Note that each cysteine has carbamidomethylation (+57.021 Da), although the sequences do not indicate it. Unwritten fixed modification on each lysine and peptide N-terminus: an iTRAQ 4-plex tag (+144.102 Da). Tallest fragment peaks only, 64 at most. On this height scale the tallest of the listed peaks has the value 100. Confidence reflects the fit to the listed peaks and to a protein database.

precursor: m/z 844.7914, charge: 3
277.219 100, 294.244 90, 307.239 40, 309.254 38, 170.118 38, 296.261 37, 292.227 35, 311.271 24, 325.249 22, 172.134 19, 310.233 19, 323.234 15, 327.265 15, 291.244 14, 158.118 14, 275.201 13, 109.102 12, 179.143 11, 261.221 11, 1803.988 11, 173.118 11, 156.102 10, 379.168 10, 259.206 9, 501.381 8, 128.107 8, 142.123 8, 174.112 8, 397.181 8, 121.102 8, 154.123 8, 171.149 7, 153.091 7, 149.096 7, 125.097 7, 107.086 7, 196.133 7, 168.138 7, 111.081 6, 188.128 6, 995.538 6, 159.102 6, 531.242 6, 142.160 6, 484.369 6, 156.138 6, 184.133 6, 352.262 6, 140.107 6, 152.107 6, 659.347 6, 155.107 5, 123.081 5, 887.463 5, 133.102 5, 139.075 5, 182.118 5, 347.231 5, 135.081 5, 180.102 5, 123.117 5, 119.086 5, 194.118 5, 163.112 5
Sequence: DLSAAGIGLLAAATQSLSM(ox)PASLGR at M+1
Confidence: 30%
Not ruled out: DLSAAGIGLLAAATQ(deam)SLSM(ox)PASLGR (15%); VTVTSRASNSAVPPATVEAFVER (5%)
Neutral mass: 2531.352 Da (M+1 peak)
Fragment annotation, taking the likeliest candidate: 173.118 = y3^2, 659.347 = b6

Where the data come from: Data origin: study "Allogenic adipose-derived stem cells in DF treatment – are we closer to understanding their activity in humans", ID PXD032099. Taxonomy: Homo sapiens. Sample conditions: material: wound scraping; clinical group: neuropathic diabetic foot ulcer. Digestion enzyme: trypsin. For these measurements the instrument was Q Exactive. Multiply charged fragments may be listed at their singly charged m/z, since the data were charge-deconvoluted.